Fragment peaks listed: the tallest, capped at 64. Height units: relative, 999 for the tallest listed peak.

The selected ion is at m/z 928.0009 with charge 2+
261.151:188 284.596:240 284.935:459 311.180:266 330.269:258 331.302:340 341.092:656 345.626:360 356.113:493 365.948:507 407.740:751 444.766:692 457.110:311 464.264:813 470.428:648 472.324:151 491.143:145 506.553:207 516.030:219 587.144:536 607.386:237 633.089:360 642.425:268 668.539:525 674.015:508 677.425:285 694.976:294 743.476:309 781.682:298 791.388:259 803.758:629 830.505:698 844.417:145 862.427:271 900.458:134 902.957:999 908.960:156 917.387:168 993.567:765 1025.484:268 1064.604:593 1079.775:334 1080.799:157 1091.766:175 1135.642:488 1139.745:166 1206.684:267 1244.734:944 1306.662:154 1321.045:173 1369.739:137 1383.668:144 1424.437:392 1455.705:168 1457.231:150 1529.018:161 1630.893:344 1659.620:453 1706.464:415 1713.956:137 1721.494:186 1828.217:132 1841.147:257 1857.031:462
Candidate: VGLTN(deam)YAAAYSTGLLLAR
Reliability: 0.95
Chemical formula: C84H135N21O26 | Mass error: -0.8 ppm | Explained intensity: 21% | Bond coverage: 9 of 17 | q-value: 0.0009 | Protein match: Large ribosomal subunit protein uL18 (RpL5, O76190) | Protein positions: 90-107 | Protein's organism: Bombyx mori | Order not fixed by the main ion series: V1-N5, G13-L14, L15-R18
Matched peaks:
472.324: y4
642.425: y6
743.476: y7
830.505: y8
993.567: y9
1064.604: y10
1135.642: y11
1206.684: y12
1369.739: y13
791.388: b8
862.427: b9
1025.484: b10
1383.668: b14
844.417: b9-H2O

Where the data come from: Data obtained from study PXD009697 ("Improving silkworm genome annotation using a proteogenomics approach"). The specimen is from Bombyx mori. Proteolysis: trypsin. The instrument in this experiment was LTQ Orbitrap.